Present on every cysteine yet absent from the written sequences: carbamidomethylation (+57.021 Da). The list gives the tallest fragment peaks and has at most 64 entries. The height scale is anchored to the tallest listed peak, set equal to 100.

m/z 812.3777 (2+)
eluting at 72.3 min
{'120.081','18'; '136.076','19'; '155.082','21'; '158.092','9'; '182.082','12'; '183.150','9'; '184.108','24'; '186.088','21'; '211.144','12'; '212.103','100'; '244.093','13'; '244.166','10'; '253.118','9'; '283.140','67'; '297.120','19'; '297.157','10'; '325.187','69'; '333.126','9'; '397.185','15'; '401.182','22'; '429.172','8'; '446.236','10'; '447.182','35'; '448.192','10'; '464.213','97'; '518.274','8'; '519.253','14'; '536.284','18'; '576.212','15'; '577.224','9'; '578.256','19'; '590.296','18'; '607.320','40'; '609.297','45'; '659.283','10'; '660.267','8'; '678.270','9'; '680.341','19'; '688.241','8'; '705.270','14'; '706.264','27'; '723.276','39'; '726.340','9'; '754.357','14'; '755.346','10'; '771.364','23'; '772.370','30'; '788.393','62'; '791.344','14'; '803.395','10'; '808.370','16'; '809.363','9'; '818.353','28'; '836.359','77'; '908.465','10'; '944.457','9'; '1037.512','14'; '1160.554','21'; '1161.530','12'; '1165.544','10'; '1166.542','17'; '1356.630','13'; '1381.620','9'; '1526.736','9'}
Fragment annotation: 182.08 y1+; 253.12 y2+; 464.21 y4+; 578.26 y5+; 788.39 y7+; 244.09 b3+; 429.17 b5+; 576.21 b6+; 723.28 b7+; 836.36 b8+; 447.18 y4-NH3+; 771.36 y7-NH3+; 659.28 b7-CH4SO+; 705.27 b7-H2O+; 818.35 b8-H2O+; 808.37 a8+; 186.09 int(GAG); 283.14 int(PNA); 325.19 int(PLN); 397.19 int(NPNA); 536.28 int(PLNPN); 607.32 int(PLNPNA); 120.08 imm F; 136.08 imm Y
Plausible peptides: {"DGAGQM[Oxidation]FIPLNPNAY": "99%"}
PTMs: oxidation on M6; Molecular formula: C72H106N18O23S; Explained intensity: 53%; Bonds covered: 9 of 14; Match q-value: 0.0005; Organism: Aspergillus oryzae; Precursor neutral mass: 1622.741 Da

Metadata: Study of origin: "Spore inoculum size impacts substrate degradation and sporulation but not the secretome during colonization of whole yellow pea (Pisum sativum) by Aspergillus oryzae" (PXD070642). Species in the dataset: Lathyrus oleraceus and Aspergillus oryzae RIB40. Sample conditions: material: aqueous extract of colonized pea; time: 7 days; medium: whole yellow pea (solid-state fermentation). Digestion was done with trypsin. Recorded on Orbitrap Exploris 480.